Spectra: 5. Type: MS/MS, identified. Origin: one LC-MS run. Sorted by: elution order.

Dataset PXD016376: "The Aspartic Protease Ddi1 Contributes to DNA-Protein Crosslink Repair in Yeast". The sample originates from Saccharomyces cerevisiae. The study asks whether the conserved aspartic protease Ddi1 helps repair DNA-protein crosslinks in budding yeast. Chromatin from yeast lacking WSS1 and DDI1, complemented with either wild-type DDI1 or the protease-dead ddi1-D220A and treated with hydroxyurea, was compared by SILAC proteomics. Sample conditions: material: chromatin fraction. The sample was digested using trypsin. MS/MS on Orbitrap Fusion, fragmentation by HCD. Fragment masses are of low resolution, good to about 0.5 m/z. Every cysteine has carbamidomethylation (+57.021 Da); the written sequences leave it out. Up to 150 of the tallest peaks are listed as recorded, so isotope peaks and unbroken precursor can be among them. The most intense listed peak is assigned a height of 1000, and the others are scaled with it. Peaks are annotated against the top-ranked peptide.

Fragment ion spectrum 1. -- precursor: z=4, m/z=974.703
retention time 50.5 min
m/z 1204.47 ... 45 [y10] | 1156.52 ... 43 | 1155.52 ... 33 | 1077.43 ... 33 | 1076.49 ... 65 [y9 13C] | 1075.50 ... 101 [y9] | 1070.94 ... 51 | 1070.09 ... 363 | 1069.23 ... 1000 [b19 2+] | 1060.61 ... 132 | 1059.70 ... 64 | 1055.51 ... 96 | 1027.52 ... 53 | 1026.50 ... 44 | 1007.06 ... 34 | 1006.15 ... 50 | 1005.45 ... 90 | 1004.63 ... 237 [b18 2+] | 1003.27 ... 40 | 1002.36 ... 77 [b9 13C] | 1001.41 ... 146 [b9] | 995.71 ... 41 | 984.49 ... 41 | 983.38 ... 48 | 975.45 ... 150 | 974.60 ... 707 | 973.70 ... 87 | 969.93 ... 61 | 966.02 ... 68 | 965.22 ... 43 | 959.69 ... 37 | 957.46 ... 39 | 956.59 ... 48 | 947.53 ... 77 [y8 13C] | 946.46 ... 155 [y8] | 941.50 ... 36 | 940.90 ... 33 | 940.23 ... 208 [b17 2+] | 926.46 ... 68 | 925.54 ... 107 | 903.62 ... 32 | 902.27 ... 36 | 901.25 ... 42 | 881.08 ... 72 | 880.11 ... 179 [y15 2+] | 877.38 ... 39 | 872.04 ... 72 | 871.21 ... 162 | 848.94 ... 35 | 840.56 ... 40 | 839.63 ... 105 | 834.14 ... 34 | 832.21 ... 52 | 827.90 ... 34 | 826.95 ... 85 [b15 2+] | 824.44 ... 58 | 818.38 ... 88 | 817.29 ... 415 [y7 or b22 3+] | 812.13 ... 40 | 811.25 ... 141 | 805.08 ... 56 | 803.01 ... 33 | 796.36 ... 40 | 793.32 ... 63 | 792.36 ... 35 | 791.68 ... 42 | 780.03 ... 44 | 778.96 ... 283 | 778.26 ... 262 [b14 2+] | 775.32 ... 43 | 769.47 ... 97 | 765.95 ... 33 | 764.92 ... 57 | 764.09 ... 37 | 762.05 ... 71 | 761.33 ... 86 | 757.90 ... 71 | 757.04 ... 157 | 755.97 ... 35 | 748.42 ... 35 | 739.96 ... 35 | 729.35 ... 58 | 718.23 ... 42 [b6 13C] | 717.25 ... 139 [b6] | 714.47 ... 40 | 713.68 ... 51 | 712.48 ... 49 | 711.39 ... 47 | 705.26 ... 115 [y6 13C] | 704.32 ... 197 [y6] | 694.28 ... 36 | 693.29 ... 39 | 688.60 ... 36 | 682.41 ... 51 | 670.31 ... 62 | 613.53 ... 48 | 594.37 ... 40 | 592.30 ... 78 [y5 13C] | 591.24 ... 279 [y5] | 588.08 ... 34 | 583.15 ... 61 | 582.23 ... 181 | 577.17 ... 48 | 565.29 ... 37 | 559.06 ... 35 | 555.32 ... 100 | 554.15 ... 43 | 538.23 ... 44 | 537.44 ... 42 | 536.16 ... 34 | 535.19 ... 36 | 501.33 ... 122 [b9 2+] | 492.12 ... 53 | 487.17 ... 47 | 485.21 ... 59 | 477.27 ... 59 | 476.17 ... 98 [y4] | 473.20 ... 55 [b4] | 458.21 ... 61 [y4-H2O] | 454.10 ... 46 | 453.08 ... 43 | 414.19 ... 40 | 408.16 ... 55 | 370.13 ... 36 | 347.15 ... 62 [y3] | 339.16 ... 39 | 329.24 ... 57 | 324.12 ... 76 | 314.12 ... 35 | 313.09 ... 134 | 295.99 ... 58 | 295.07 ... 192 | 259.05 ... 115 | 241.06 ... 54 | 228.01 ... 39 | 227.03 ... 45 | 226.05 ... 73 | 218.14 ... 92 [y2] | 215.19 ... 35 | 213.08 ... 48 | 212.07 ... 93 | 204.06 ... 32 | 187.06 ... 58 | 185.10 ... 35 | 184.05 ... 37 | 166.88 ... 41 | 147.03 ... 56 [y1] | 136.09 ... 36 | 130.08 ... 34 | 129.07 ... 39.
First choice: RSNDEDGKVPQLSEPPEEEPNTIEEEELIDEEAK at M+1
Reliability: confident
Cleavages seen: 17 of 33; Taxon: Saccharomyces cerevisiae

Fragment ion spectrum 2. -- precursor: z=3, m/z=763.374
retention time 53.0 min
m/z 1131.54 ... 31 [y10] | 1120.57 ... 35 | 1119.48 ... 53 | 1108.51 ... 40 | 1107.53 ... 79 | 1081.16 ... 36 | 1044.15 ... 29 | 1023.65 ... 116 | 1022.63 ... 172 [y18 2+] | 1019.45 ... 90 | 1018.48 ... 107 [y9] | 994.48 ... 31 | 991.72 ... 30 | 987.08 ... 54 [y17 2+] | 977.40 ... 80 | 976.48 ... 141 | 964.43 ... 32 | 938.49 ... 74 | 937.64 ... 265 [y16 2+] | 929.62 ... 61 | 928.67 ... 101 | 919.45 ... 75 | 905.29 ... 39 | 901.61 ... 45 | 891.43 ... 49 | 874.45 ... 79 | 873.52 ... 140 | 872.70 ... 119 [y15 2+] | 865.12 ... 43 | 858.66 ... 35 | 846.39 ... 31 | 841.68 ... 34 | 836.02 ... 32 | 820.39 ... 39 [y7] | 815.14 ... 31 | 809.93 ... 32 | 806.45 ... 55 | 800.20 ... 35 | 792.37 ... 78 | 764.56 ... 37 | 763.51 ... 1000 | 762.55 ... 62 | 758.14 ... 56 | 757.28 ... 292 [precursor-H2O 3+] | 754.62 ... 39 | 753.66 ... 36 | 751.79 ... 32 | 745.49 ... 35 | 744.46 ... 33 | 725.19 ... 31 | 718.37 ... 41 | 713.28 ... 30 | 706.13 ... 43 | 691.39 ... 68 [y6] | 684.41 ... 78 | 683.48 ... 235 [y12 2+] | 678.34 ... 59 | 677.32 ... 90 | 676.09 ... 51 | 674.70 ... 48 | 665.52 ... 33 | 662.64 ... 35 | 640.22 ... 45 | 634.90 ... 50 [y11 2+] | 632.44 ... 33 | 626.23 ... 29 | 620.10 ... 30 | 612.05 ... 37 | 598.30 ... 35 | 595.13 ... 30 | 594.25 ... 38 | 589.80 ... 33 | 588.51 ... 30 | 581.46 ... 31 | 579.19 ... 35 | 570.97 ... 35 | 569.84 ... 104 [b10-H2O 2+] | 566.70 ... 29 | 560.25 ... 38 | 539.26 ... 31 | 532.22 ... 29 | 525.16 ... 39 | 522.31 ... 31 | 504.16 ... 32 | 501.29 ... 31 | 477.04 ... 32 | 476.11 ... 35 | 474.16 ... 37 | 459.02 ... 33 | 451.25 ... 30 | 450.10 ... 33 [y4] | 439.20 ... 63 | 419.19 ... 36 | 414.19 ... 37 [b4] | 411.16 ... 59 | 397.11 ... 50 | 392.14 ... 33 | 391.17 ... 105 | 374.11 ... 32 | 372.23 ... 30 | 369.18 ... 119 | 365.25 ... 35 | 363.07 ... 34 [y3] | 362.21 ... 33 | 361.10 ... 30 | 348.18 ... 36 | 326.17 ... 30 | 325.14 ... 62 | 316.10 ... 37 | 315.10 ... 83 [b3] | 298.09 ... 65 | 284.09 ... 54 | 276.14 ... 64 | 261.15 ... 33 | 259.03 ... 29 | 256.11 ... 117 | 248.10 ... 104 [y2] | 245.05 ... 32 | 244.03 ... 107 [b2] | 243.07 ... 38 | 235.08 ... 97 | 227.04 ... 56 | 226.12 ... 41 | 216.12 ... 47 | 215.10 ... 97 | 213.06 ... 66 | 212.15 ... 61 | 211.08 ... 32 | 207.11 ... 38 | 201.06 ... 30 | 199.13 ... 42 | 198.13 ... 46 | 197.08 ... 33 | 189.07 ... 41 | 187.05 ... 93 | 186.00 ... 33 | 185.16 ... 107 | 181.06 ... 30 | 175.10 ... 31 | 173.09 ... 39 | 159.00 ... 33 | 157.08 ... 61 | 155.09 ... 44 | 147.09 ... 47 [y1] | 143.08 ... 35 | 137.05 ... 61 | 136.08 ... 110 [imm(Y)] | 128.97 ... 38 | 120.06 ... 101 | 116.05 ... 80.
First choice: QDAVESYEPHIVVELQSDTK at M+1
Reliability: confident
Cleavages seen: 14 of 19; Taxon: Saccharomyces cerevisiae

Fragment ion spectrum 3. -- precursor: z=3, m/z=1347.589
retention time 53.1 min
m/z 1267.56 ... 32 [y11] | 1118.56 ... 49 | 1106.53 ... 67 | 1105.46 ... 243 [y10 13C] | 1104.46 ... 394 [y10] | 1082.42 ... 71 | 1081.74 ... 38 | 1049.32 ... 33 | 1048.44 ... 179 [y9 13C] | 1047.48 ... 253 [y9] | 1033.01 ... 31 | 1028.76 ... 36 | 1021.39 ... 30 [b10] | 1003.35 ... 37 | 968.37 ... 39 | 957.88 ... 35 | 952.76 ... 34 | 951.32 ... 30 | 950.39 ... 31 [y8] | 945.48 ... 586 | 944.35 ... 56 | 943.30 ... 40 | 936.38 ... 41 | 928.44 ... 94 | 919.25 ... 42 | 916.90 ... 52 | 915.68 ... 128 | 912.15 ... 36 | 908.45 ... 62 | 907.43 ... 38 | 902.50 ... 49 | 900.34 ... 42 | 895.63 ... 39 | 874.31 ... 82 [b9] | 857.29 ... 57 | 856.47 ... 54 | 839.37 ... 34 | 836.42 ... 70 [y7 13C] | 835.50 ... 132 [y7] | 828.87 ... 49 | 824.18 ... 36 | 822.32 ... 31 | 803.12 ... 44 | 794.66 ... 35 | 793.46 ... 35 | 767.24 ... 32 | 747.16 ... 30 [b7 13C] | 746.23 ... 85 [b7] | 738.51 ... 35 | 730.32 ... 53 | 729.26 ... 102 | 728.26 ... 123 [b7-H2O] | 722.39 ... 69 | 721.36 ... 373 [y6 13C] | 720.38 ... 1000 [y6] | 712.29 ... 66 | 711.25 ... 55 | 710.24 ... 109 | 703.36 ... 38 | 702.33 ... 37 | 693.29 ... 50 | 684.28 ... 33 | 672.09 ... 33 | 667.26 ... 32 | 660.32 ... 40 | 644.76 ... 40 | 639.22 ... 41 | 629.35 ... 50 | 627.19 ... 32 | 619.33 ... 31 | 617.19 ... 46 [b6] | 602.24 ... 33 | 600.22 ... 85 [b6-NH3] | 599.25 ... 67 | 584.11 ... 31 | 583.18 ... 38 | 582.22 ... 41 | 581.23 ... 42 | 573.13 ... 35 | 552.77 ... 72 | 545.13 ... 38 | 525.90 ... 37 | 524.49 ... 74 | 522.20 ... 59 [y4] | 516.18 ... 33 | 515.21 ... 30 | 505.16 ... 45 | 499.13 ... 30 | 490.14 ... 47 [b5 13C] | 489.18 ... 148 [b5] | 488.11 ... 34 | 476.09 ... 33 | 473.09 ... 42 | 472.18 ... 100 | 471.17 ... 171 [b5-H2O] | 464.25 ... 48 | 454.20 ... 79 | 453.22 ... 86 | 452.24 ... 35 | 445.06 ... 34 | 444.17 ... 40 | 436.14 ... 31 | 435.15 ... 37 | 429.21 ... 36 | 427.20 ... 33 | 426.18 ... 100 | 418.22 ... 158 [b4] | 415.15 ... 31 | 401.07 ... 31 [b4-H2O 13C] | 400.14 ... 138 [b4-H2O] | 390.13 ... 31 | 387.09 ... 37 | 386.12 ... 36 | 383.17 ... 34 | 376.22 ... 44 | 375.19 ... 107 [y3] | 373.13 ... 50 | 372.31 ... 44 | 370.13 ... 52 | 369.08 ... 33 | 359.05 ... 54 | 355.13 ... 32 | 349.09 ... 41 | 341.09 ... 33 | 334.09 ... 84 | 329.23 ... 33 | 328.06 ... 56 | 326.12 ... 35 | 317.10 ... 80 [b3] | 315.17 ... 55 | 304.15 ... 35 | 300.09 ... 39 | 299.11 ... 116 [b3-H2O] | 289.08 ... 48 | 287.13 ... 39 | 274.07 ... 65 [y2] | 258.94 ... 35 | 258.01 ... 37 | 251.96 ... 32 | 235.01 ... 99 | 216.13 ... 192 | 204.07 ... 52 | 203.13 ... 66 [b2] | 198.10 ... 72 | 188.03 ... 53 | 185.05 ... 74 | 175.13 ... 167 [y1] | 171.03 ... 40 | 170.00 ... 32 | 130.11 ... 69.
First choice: TTNTAQEGAFQNTVPHNDMDNEEVEYGPDDPTFTVR at M+1
Reliability: probable
Cleavages seen: 18 of 35; Taxon: Saccharomyces cerevisiae

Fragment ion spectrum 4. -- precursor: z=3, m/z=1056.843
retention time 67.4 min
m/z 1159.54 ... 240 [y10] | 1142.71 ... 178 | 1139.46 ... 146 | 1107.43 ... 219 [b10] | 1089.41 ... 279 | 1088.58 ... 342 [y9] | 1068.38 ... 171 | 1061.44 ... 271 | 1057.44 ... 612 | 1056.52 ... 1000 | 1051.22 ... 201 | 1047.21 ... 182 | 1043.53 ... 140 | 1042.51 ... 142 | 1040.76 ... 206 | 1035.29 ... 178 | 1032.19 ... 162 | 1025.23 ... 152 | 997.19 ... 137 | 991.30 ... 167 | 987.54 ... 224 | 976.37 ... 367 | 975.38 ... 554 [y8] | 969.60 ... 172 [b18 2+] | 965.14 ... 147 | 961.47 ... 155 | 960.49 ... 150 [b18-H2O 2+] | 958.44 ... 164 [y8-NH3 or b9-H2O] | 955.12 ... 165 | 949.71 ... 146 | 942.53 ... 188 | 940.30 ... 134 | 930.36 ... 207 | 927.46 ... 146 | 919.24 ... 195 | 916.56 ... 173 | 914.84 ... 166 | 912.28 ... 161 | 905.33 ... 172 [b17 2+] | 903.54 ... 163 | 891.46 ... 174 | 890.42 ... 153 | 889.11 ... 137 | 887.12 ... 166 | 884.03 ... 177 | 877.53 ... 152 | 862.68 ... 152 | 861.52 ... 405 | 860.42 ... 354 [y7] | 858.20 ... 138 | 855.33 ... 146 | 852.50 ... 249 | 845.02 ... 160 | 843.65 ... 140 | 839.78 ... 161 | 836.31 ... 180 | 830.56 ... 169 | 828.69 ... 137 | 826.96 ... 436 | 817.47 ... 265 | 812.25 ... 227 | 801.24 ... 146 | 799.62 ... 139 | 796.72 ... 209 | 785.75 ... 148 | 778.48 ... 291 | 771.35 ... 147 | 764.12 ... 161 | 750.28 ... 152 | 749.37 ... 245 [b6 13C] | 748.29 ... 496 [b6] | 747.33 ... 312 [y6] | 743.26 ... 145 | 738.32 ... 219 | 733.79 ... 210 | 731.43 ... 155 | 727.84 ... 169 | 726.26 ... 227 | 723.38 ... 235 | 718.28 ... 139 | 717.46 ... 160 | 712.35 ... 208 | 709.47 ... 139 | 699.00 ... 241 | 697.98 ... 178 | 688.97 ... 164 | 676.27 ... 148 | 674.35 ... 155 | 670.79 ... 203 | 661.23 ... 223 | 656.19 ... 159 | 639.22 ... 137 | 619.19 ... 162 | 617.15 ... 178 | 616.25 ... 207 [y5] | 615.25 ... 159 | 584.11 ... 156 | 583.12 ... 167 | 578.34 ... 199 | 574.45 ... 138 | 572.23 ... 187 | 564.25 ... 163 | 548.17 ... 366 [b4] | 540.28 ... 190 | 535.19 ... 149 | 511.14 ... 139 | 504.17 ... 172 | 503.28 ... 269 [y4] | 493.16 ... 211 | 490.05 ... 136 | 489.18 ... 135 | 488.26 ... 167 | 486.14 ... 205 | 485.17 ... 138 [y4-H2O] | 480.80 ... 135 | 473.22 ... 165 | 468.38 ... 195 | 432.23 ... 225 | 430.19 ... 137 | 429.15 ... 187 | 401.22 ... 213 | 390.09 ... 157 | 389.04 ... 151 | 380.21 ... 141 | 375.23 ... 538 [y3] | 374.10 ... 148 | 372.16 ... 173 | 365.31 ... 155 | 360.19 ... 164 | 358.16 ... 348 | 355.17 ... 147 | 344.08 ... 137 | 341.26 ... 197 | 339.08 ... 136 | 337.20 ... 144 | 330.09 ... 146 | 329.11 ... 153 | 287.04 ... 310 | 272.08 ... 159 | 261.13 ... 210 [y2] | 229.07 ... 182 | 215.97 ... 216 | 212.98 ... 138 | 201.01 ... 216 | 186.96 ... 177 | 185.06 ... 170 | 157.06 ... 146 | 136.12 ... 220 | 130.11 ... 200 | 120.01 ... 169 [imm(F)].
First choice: ERFDSIGNGMLSSQEASQAAIDLMLQNNK at M+1
Reliability: confident
Cleavages seen: 14 of 28; Taxon: Saccharomyces cerevisiae

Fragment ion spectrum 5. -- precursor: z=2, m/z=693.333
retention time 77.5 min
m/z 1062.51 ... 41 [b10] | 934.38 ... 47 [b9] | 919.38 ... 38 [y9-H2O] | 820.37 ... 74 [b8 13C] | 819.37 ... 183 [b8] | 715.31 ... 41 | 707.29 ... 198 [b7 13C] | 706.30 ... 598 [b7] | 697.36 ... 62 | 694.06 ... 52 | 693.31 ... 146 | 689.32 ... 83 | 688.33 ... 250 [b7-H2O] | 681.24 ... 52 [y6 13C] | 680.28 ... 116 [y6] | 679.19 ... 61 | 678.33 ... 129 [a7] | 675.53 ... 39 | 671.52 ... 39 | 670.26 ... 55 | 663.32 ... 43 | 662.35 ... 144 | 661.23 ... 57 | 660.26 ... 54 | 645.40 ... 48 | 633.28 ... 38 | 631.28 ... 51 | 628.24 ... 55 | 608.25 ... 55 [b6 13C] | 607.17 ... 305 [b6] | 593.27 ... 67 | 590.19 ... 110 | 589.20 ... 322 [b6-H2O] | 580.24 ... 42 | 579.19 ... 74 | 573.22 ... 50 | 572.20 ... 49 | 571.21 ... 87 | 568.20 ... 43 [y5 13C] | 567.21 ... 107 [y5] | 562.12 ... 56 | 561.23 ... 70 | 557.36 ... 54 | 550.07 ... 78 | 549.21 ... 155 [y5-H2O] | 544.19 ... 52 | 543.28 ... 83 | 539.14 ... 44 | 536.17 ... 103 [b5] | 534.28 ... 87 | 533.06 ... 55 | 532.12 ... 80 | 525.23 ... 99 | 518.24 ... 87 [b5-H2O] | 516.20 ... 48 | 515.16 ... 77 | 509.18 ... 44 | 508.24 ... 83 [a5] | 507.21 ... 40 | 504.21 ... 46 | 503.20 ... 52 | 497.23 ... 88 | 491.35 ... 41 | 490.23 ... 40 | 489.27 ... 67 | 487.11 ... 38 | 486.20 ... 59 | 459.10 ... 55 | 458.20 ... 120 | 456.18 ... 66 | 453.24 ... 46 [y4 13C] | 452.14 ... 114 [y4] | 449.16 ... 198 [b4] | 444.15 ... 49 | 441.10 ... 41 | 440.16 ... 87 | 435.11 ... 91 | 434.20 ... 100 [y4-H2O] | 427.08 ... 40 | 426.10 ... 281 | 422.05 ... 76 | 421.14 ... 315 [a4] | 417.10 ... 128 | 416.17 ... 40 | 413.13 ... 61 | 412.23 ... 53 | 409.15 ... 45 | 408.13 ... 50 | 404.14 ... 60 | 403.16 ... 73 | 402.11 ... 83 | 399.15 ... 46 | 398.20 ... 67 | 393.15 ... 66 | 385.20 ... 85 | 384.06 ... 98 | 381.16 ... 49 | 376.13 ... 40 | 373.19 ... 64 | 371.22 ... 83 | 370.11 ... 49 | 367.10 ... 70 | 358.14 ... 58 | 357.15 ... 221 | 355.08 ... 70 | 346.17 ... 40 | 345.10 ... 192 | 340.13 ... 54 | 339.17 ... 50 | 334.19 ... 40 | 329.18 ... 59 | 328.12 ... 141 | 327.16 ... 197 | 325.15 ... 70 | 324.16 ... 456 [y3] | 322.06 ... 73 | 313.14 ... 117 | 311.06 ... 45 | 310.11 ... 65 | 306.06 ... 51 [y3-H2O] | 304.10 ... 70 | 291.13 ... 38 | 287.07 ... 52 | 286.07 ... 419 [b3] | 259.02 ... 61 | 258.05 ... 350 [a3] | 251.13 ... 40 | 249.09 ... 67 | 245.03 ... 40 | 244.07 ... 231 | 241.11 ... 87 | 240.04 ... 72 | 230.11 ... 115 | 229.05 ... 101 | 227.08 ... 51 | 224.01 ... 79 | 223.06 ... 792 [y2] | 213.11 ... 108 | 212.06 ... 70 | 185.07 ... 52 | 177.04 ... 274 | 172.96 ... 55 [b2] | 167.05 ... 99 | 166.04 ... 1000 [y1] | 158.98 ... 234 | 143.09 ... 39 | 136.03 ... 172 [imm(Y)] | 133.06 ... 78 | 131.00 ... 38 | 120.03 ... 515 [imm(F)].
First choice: N[Deamidated]GIYSAVIDQTGF
Reliability: confident
Cleavages seen: 11 of 12; Taxon: Saccharomyces cerevisiae